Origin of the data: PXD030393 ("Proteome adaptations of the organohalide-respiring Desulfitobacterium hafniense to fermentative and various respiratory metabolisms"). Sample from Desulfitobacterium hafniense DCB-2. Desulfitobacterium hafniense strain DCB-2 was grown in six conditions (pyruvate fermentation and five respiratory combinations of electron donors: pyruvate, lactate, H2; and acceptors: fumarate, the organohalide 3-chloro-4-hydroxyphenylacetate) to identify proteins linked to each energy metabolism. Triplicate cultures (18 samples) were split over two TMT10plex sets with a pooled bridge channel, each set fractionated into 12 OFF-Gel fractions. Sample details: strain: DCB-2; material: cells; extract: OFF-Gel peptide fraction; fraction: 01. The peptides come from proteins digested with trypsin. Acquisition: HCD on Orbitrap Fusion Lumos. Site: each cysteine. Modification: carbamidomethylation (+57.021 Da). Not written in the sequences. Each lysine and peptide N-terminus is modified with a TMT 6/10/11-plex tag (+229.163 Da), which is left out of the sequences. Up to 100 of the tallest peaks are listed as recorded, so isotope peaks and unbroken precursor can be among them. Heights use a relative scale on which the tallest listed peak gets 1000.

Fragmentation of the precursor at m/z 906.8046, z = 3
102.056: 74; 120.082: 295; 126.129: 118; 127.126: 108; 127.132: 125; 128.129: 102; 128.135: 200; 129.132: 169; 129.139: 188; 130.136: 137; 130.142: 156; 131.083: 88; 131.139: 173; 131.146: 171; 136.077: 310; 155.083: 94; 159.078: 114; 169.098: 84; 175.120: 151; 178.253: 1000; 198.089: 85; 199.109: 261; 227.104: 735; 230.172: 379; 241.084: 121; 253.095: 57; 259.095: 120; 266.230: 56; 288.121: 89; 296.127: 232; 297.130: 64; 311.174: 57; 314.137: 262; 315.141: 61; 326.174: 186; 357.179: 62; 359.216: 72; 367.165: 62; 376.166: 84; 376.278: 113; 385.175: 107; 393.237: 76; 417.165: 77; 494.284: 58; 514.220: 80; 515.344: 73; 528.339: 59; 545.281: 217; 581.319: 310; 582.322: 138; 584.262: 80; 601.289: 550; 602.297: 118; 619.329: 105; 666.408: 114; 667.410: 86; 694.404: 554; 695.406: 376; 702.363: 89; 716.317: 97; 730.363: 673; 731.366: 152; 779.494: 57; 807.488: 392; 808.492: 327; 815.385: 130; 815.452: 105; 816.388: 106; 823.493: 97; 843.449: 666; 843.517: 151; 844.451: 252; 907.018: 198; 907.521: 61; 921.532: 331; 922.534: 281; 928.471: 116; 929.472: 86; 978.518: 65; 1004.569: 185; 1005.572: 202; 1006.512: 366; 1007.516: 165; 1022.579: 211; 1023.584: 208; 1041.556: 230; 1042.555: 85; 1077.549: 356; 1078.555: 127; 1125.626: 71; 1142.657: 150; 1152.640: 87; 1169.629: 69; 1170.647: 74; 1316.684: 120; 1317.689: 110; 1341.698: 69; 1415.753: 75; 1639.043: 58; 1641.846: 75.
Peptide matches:
1. EADGQLYAPEVFQLIVDHAW[Dioxidation]R (prob. 90%)
Modified residues: dioxidation on W20 | Formula: C121[13C]4H185N30[15N]O37 | Calculated monoisotopic mass: 2717.3652 Da | Error: +9.8 ppm | Intensity explained: 47% | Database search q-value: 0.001 | From protein: Ribonucleoside-diphosphate reductase (Dhaf_0267, B8G0R6) | Organism: Desulfitobacterium hafniense | Observed mass: 2717.392 Da | Stretches of unproven order: A2-D3, G4-Q5, P9-E10, F12-Q13, H18-W20
Annotation: {"175.120": "y1", "601.289": "y4", "716.317": "y5", "815.385": "y6", "928.471": "y7", "1041.556": "y8", "1316.684": "y10", "1415.753": "y11", "1641.846": "y13", "359.216": "b1", "545.281": "b3", "730.363": "b5", "843.449": "b6", "1006.512": "b7", "1077.549": "b8", "376.166": "y2-NH3", "584.262": "y4-NH3", "702.363": "a5", "815.452": "a6", "978.518": "a7", "326.174": "int(PEV)", "102.056": "E immonium", "120.082": "F immonium", "136.077": "Y immonium", "230.172": "cleaved tag", "126.129": "reporter", "127.126": "reporter", "127.132": "reporter", "128.129": "reporter", "128.135": "reporter", "129.132": "reporter", "129.139": "reporter", "130.136": "reporter", "130.142": "reporter", "131.139": "reporter", "131.146": "reporter", "602.297": "y4 M+1", "731.366": "b5 M+1", "816.388": "y6 M+1", "844.451": "b6 M+1", "929.472": "y7 M+1", "1007.516": "b7 M+1", "1042.555": "y8 M+1", "1078.555": "b8 M+1", "1317.689": "y10 M+1"}